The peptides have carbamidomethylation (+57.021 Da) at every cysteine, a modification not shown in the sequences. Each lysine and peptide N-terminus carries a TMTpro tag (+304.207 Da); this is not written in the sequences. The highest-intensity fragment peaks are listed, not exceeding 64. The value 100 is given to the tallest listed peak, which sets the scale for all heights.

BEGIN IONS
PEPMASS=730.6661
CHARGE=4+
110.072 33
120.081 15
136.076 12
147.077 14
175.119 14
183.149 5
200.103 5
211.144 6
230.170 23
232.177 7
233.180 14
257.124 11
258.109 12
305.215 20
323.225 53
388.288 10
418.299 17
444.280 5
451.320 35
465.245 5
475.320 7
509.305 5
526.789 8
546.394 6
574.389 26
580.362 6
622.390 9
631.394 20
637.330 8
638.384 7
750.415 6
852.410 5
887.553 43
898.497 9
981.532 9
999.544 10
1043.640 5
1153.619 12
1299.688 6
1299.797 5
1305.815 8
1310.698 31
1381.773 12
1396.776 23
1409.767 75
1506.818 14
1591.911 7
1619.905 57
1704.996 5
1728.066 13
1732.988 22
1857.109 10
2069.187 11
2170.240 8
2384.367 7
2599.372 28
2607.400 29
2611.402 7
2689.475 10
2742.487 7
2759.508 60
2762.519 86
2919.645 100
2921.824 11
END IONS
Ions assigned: 451.320: y1 | 1728.066: y9 | 1857.109: y10 | 2069.187: y12 | 2170.240: y13 | 2384.367: y15 | 465.245: b1 | 637.330: b3 | 750.415: b4 | 546.394: y2-18 | 2919.645: prec | 120.081: imm. F | 305.215: cleaved tag
Match: CATITPDEARVEEFKLK
Reliability: 90%
Mods: only the fixed ones; Chemical formula: C111[13C]21H218N26[15N]6O38S; Calculated mass: 2918.6357 Da; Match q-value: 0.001; From protein: Isocitrate dehydrogenase [NADP] (IDH2, A0A9F2R1W4); Protein positions: 61-77; Organism: Python bivittatus; Stretches of unproven order: P6-D7, A9-L16

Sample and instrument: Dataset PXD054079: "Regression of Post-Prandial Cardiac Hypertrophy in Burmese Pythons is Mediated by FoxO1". The analysed material came from Python bivittatus. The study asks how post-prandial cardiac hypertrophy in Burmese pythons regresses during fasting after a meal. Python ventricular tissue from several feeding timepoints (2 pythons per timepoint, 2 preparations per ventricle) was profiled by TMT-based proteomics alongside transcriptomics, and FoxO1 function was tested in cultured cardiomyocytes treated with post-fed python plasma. Sample details: material: heart ventricle tissue; mixed: pooled feeding timepoints (TMT multiplex). Protease used: trypsin. The experiment used Q Exactive HF-X as its mass spectrometer. Note that fragments of known charge are reported as if singly charged.